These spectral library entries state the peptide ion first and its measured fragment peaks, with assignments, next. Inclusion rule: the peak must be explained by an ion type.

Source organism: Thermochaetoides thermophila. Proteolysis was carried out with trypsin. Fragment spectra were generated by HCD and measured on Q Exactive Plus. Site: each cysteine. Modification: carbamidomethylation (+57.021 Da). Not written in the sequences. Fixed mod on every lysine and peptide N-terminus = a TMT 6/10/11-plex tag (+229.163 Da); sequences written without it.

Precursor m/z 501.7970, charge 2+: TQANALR
<pre>
828.481 31.0 <b6>
800.483 10.1 <a6>
715.393 100.0 <b5>
687.398 20.1 <a5>
672.377 23.2 <y6>
644.355 57.9 <b4>
544.320 12.0 <y5>
530.312 20.8 <b3>
493.290 15.3 <parent-H2O++ 13C>
492.786 14.6 <parent-H2O++>
459.275 19.8 <b2>
456.257 7.8 <y4-NH3>
331.217 15.5 <b1>
303.222 6.6 <a1>
271.176 15.8 <y2-NH3>
230.170 39.2 <tag ion>
175.119 86.5 <y1>
158.092 14.0 <y1-NH3>
112.087 7.2 <Imm-R-NH3>
</pre>
Confidence: 99%

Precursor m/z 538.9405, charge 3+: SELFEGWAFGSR
<pre>
909.419 18.6 <y8>
892.461 68.3 <b6>
891.412 5.8 <y8-H2O>
874.450 4.2 <b6-H2O>
835.439 34.1 <b5>
807.445 6.4 <a5>
780.377 54.5 <y7>
723.356 21.1 <y6>
706.396 60.5 <b4>
678.401 11.1 <a4>
559.327 100.0 <b3>
537.277 94.5 <y5>
531.333 13.9 <a3>
520.249 4.3 <y5-NH3>
466.240 67.7 <y4>
449.213 7.2 <y4-NH3>
446.244 46.7 <b2>
418.249 5.0 <a2>
319.171 27.6 <y3>
302.145 8.8 <y3-NH3>
277.118 5.9 <internal-FE>
244.107 11.0 <internal-GW>
216.113 9.9 <internal-GW-CO>
175.119 10.2 <y1>
159.091 71.2 <Imm-W>
158.092 4.3 <y1-NH3>
120.080 59.6 <Imm-F>
102.055 4.5 <Imm-E>
</pre>
Confidence: 99%